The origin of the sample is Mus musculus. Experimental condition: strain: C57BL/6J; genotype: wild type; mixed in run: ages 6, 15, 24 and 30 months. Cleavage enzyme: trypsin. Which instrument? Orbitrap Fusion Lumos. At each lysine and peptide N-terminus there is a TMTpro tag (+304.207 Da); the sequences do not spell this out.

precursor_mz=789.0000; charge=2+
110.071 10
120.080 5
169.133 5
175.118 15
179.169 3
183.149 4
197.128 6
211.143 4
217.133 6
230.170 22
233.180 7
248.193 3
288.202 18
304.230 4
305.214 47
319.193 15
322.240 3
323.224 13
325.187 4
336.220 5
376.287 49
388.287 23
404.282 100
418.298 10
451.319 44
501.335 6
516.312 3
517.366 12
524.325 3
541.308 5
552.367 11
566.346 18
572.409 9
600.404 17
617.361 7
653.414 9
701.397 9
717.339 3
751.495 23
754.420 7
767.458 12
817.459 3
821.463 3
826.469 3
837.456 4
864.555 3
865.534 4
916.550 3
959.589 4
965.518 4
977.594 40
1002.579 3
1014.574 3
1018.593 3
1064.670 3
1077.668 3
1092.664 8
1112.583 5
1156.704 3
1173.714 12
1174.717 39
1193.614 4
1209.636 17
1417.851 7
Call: VPVPLNTTK
Assignment confidence: firm
Modified residues: only the fixed ones; Theoretical neutral mass: 1575.9845 Da; Intensity explained: 50%; Backbone bonds with an ion: 7 of 8; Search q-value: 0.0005; From protein: Zinc fingers and homeoboxes protein 2 (Zhx2, Q8C0C0); Protein positions: 258-266; Taxon: Mus musculus; Precursor neutral mass: 1575.985 Da; Order taken from the database: P4-L5
Peak annotations: 169.133 -> PV-CO internal | 183.149 -> PL-CO internal | 197.128 -> PV internal | 211.143 -> PL internal | 305.214 -> whole tag | 325.187 -> PLN internal | 376.287 -> a1 | 404.282 -> b1 | 451.319 -> y1 | 501.335 -> b2 | 552.367 -> y2 | 572.409 -> a3 | 600.404 -> b3 | 653.414 -> y3 | 767.458 -> y4 | 959.589 -> y6-H2O | 977.594 -> y6 | 1173.714 -> y8